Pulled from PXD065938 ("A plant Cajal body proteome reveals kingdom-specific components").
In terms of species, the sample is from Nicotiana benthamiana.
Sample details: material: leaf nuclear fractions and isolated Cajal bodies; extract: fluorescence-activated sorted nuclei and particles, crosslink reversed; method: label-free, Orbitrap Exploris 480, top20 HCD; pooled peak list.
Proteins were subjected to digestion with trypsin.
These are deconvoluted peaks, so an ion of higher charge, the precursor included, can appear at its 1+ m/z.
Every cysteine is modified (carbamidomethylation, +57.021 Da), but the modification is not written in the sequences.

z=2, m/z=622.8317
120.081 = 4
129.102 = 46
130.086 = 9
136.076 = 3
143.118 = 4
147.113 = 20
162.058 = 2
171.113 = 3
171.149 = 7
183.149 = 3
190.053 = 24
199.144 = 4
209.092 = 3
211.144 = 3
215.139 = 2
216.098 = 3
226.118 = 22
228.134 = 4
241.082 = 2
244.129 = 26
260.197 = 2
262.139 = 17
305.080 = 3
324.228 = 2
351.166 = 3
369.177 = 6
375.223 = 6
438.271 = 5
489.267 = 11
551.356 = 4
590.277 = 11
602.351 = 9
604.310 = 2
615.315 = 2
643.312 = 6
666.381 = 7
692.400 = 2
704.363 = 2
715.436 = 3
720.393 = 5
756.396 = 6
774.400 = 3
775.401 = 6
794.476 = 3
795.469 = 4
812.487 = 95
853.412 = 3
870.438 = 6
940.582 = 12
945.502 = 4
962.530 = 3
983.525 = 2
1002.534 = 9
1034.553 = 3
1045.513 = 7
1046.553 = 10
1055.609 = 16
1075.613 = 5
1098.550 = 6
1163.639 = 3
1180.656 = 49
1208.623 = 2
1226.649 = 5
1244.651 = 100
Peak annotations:
  147.113 y1 +K
  262.139 y2 +D
  375.223 y3 +L
  489.267 y4 +N
  602.351 y5 +I
  715.436 y6 +I
  812.487 y7 +P
  940.582 y8 +K
  1055.609 y9 +D
  190.053 b1 +(ac)-M(ox)
  305.080 b2 +D
  643.312 b5 +KPI
  756.396 b6 +I
  870.438 b7 +N
  983.525 b8 +L
  1098.550 b9 +D
  129.102 y1-H2O
  130.086 y1-NH3
  244.129 y2-H2O
  794.476 y7-H2O
  241.082 b2-CH4SO
  369.177 b3-CH4SO
  692.400 b6-CH4SO
  853.412 b7-NH3
  1034.553 b9-CH4SO
  162.058 a1
  615.315 a5
  1244.651 p
  183.149 internal PI-CO
  211.144 internal PI
  228.134 internal IN
  324.228 internal PII
  438.271 internal PIIN
  551.356 internal PIINL
  666.381 internal PIINLD
Likeliest peptide: (ac)-M(ox)DKPIINLDK
Confidence in the match: 99%
Also possible: none close
Precursor error: +0.5 ppm
Share of listed intensity explained: 71%
Bond coverage: 9 of 9
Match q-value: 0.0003
Stretches of unproven order: none